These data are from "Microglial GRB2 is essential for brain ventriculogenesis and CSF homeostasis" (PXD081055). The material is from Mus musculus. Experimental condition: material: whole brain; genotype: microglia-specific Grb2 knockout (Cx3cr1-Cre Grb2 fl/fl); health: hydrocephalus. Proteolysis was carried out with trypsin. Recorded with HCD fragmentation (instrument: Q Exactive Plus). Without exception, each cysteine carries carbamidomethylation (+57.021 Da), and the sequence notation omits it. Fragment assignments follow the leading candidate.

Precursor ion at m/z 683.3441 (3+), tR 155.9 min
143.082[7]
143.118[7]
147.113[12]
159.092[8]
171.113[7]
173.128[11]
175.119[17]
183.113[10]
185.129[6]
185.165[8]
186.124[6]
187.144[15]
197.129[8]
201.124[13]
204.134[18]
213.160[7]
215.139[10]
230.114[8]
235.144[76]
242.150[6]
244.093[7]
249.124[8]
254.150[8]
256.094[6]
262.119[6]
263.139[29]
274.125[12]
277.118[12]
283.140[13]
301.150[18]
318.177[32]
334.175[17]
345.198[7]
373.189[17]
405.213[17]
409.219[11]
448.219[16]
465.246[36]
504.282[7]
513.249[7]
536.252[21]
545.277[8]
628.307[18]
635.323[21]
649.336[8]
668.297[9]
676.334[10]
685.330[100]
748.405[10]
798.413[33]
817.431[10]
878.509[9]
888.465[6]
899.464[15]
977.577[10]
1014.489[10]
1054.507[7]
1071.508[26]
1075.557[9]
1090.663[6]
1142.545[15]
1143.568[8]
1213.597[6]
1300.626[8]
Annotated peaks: y6 = 685.330, a2 = 235.144, y4 = 465.246, y7 = 798.413, y3 = 318.177, b2 = 263.139, y10 = 1071.508, b6 = 635.323, b5 = 536.252, y2 = 204.134, y3-NH3 = 301.150, y5 = 628.307, b3 = 334.175, int VAAM = 373.189, b4 = 405.213, y4-NH3 = 448.219, int TL-CO = 187.144, y11 = 1142.545, y8 = 899.464, int LS = 201.124, y1 = 147.113, int LS-CO = 173.128, int LS-H2O = 183.113, b8-H2O = 817.431, int TL = 215.139, y9 = 1014.489, b7 = 748.405, y6-NH3 = 668.297, int VL-CO = 185.165, int TL-H2O = 197.129, y13 = 1300.626, int SAA = 230.114, int VL = 213.160, int AGD = 244.093, int VA = 171.113, int VA-CO = 143.118, int AA = 143.082, b9-H2O = 888.465, int FN = 262.119, y2-H2O = 186.124, int VAA = 242.150
Ranked matches: {"YVAAMVLSAAGDTLGYFNGK": 0.99}
Mods: none; Chemical formula: C93H142N22O28S; Theoretical neutral mass: 2047.0085 Da; Explained intensity: 78%; Bonds covered: 17 of 19; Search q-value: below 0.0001; From protein: ADP-ribosylhydrolase ARH1 (Adprh, P54923); Species: Mus musculus; Precursor neutral mass: 2047.010 Da; Residues whose order the peaks leave open: Y1-V2, S8-A9